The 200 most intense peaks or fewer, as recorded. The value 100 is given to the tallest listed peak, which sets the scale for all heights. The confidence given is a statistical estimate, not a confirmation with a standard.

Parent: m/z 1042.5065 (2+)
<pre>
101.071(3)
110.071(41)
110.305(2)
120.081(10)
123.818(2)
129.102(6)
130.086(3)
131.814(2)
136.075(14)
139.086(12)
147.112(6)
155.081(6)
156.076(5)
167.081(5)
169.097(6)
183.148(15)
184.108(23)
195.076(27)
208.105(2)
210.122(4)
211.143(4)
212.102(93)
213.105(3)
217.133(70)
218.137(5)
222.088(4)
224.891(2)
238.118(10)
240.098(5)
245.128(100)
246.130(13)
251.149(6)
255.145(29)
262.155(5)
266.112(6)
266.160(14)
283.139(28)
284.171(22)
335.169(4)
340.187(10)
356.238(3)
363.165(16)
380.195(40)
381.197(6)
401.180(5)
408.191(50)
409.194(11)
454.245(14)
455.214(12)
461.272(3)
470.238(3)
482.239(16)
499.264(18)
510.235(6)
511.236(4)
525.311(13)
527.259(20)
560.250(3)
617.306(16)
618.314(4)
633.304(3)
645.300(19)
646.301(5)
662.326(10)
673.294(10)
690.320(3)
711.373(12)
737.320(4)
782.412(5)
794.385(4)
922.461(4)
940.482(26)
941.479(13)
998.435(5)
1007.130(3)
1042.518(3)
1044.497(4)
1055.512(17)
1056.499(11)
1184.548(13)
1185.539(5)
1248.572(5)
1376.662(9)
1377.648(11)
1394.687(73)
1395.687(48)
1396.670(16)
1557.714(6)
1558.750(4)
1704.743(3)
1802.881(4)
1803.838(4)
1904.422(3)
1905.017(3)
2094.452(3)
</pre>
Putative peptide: (+57.02)-GPAPFYPLEDGTAGEQLHK
Chance of being right: 0.60
Observed mass: 2082.998 Da
Annotation: int(PF) at 245.128; b(2) at 212.102; y(13) at 1394.687; int(PF-CO) at 217.133; int(PFY) at 408.191; y(13) M+1 at 1395.687; immonium H at 110.071; b(4) at 380.195; a(3) at 255.145; b(3) at 283.139; y(9) at 940.482; a(2) at 184.108; y(2) at 284.171; b(5) at 527.259; a(5) at 499.264; y(10) at 1055.512; int(PL-CO) at 183.148; y(2)-H2O at 266.160; immonium Y at 136.075; int(PF) M+1 at 246.130; y(11) at 1184.548; y(4) at 525.311; y(9) M+1 at 941.479; y(6) at 711.373; int(PLED) at 455.214; y(13)-NH3 at 1377.648; int(PFY) M+1 at 409.194; int(PLE) at 340.187; immonium F at 120.081; a(6) at 662.326; int(PA) at 169.097; y(1)-H2O at 129.102; y(1) at 147.112; b(4) M+1 at 381.197; int(LH) at 251.149; y(7) at 782.412; int(PF-CO) M+1 at 218.137; int(PL) at 211.143; y(1)-NH3 at 130.086; b(2) M+1 at 213.105; b(6) at 690.320; immonium Q at 101.071

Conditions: The sample was digested using trypsin. Fragment spectra were generated by HCD and measured on Q Exactive.